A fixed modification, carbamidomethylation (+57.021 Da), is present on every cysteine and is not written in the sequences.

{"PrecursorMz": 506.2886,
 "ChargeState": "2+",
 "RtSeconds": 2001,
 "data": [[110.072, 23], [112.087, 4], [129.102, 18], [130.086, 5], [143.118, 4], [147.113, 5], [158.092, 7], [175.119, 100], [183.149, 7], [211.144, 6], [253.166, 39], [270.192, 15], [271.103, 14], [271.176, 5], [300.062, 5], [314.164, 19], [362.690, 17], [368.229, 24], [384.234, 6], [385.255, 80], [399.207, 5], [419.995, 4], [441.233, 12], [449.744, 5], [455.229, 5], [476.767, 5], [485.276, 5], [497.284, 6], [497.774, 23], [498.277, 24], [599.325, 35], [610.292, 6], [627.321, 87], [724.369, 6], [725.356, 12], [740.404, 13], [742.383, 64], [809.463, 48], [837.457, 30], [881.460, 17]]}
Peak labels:
ion	m/z
y1	175.119
y3	385.255
y6	742.383
y7(2+)	449.744
b2	270.192
b3	384.234
b4	498.277
b5	627.321
b5(2+)	314.164
b6	724.369
b6(2+)	362.690
b7	837.457
y1-NH3	158.092
y2-NH3	271.176
y3-NH3	368.229
y6-NH3	725.356
y7-NH3	881.460
y7-NH3(2+)	441.233
b2-NH3	253.166
b5-NH3	610.292
a5	599.325
a7	809.463
precursor-H2O(2+)	497.284
precursor-NH3(2+)	497.774
PI-CO internal	183.149
PI internal	211.144
Imm-R-NH3	112.087
Top hit: LRNNEPIR
ID confidence: almost certain
Precursor error: +0.5 ppm; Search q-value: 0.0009; Observed mass: 1010.563 Da; Order not fixed by the main ion series: none

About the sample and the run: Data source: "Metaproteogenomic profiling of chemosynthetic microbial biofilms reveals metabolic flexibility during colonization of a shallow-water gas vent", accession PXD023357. The sample: organism: microbial mat metagenome (Epsilon- and Gammaproteobacteria); material: filamentous microbial biofilm; setting: shallow-water marine gas vent, about 3 m depth; extract: total protein, Laemmli buffer and urea, in-gel trypsin digest; method: label-free nanoLC-MS/MS, C18, Q Exactive HF, data-dependent acquisition. Digestion enzyme: trypsin.